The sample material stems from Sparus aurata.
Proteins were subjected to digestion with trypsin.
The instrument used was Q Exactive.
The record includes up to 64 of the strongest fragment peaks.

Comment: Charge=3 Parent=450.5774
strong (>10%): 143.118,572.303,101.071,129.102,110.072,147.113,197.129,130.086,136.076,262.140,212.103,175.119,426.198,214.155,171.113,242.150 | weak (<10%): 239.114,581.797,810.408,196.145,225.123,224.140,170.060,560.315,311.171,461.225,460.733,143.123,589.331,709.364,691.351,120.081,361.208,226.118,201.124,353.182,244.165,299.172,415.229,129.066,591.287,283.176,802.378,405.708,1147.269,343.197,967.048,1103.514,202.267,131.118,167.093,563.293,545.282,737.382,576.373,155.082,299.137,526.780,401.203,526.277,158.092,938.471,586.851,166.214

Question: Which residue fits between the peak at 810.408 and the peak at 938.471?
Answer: gap=128.063; residue=glutamine (Q); residue mass=128.059

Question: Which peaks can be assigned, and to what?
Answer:
147.113	y1+
262.140	y2+
361.208	y3+
572.303	y5+
709.364	y6+
810.408	y7+
405.708	y7++
938.471	y8+
526.277	y9++
171.113	b2+
299.172	b3+
129.102	y1-H2O+
130.086	y1-NH3+
343.197	y3-H2O+
691.351	y6-H2O+
460.733	y8-H2O++
461.225	y8-NH3++
581.797	y10-NH3++
143.118	a2+
212.103	PN internal
214.155	LQ-CO internal
239.114	TH internal
242.150	LQ internal
311.171	PNV internal
426.198	PNVD internal
101.071	imm(Q)
110.072	imm(H)
526.780	y9++ isotope

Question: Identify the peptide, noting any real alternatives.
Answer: GLQLQTHPNVDK
Confidence: confident

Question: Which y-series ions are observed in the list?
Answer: y1, y2, y3, y5, y6, y7, y8 and y9.

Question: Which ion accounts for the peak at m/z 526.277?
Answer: Peak at m/z 526.277, assigned y9++: the last 9 residues (LQTHPNVDK), charge 2+.